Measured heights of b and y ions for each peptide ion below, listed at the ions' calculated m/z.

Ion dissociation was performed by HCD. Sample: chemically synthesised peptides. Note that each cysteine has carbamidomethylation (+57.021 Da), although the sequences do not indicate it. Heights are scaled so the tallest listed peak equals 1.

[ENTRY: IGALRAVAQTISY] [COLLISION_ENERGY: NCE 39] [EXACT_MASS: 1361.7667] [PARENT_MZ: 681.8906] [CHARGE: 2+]
Mass,RA,Ion
171.113,0.25,b2
182.081,1.00,y1
242.150,0.16,b3
269.113,0.90,y2
291.690,0.01,b6++
341.224,0.05,b7++
355.234,0.03,b4
376.742,0.06,b8++
440.772,0.06,b9++
491.296,0.05,b10++
511.335,0.26,b5
582.372,0.20,b6
681.441,0.42,b7
752.478,0.63,b8
880.536,0.66,b9
981.584,0.58,b10
1094.668,0.08,b11
1181.700,0.01,b12
1249.690,0.02,y12
END

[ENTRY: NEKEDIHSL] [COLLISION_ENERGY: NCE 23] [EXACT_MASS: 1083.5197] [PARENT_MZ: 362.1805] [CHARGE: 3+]
Mass,RA,Ion
110.071,0.55,H immonium
132.102,0.43,y1
219.134,0.48,y2
235.142,0.07,y4++
292.656,0.09,y5++
356.193,1.00,y3
421.224,0.73,y7++
433.704,0.11,b7++
469.277,0.62,y4
485.746,0.42,y8++
584.304,0.61,y5
713.346,0.57,y6
729.341,0.10,b6
END

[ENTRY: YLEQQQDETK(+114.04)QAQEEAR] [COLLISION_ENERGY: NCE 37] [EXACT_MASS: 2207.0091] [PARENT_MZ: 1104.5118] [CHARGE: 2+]
Mass,RA,Ion
175.119,0.37,y1
246.156,0.55,y2
277.155,0.75,b2
375.199,0.36,y3
406.197,0.24,b3
504.241,0.37,y4
534.256,0.10,b4
632.300,0.48,y5
703.337,1.00,y6
831.396,0.81,y7
1073.533,0.59,y8
1174.581,0.58,y9
1303.624,0.63,y10
1418.651,0.69,y11
1546.709,0.44,y12
1674.768,0.23,y13
END